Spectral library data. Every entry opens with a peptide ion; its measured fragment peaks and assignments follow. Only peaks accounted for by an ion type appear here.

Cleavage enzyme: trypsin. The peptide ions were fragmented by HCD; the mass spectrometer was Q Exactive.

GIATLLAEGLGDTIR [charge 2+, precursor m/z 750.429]
143.118 24 a2
157.134 9 int. IA-CO
171.113 25 b2
173.092 16 int. AT
175.119 38 y1
185.128 9 int. IA
187.144 10 int. TL-CO
197.128 12 int. TL-H2O
201.087 10 int. AE
215.139 15 int. TL
242.150 15 b3
325.187 29 b4-H2O
343.198 21 b4
389.251 15 y3
428.288 11 a5
438.271 33 b5-H2O
456.281 18 b5
504.280 12 y4
551.358 12 b6-H2O
561.299 32 y5
674.384 13 y6
731.405 64 y7
860.446 56 y8
931.484 100 y9
1044.567 88 y10
1157.654 23 y11
1258.690 10 y12
Match confidence: 99%